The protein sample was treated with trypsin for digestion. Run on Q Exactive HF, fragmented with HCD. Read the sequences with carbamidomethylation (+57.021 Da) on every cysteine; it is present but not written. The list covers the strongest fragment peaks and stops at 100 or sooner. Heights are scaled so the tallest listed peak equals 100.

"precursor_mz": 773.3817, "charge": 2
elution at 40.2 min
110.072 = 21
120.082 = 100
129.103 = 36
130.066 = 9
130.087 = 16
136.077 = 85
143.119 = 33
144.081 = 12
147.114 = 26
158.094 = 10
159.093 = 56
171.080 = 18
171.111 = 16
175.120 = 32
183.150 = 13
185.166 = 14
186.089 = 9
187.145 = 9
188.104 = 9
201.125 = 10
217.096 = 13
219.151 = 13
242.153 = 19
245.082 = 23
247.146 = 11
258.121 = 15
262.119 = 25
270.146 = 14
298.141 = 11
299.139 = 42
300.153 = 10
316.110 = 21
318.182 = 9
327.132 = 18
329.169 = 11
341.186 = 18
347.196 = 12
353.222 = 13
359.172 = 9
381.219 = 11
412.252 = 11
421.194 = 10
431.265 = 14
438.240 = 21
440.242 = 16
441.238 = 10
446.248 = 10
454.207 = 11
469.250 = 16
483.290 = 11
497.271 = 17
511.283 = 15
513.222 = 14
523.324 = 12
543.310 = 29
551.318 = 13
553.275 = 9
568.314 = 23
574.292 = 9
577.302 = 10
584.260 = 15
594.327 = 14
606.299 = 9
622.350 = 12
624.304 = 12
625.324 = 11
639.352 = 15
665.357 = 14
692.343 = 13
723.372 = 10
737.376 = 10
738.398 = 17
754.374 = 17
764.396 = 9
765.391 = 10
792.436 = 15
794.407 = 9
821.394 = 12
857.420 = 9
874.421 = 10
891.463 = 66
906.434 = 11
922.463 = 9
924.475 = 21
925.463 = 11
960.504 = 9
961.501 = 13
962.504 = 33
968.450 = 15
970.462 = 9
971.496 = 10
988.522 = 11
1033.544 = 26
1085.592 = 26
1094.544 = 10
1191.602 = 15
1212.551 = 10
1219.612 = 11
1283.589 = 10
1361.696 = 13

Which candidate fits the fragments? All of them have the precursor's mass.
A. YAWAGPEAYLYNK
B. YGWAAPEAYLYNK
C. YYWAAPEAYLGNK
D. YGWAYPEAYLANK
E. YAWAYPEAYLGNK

YYWAAPEAYLGNK, labeled C. Counting the matched b and y ions gives 2 for A, 1 for B, 13 for C, 1 for D and 8 for E.

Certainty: 99%
Marked peaks:
129.103 → y1-H2O
130.087 → y1-NH3
136.077 → imm. Y
147.114 → y1
159.093 → imm. W
298.141 → APE internal
299.139 → a2
318.182 → y3
327.132 → b2
431.265 → y4
513.222 → b3
574.292 → PEAYL internal
577.302 → y5-NH3
584.260 → b4
594.327 → y5
665.357 → y6
794.407 → y7
874.421 → y8-NH3
891.463 → y8
962.504 → y9
1033.544 → y10
1219.612 → y11